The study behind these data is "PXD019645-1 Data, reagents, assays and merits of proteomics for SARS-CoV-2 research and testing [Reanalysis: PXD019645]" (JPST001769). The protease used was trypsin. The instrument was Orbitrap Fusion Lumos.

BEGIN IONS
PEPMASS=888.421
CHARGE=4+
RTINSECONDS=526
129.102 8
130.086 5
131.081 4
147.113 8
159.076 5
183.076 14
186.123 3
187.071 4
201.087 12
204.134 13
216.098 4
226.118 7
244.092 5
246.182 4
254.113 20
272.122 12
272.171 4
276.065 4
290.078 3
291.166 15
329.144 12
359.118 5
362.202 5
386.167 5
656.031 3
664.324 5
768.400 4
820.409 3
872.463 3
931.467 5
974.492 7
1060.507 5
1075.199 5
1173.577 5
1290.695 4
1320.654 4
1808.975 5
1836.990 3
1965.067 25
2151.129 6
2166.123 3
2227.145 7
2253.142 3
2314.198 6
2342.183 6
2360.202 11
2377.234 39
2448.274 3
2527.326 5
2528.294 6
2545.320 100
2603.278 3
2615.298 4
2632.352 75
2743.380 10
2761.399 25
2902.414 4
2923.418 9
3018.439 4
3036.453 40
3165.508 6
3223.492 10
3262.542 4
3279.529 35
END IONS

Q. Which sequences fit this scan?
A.
- [+42.0106]-ASAGGEDC[+57.0215]ESPAPEADRPHQRPFLIGVSGGTASGK | 0.99

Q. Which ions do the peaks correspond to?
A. 2545.320 (y25), 2632.352 (y26), 3036.453 (y29), 2377.234 (y23), 3279.529 (y32), 2761.399 (y27), 1965.067 (y19), 254.113 (b3-H2O), 291.166 (y3), 183.076 (b2-H2O), 204.134 (y2), 272.122 (b3), 329.144 (b4), 201.087 (b2), 2360.202 (y23-NH3), 2743.380 (y27-H2O), 129.102 (y1-H2O), 147.113 (y1), 2151.129 (y21), 3165.508 (y30), 2528.294 (y25-NH3), 362.202 (y4), 386.167 (b5), 1808.975 (y18), 2527.326 (y25-H2O), 130.086 (y1-NH3), 359.118 (internal GGED), 664.324 (y8), 159.076 (internal SA), 244.092 (internal GGE), 276.065 (internal DC[+57.0215]), 3262.542 (y32-NH3), 3018.439 (y29-H2O), 216.098 (internal SAG), 1290.695 (y14), 187.071 (internal GE), 131.081 (internal SA-CO), 820.409 (y10), 186.123 (y2-H2O), 2448.274 (y24), 290.078 (internal C[+57.0215]E)

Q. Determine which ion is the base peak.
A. The signal at m/z 2545.320 is annotated y25: the last 25 residues (PAPEADRPHQRPFLIGVSGGTASGK), charge 1+.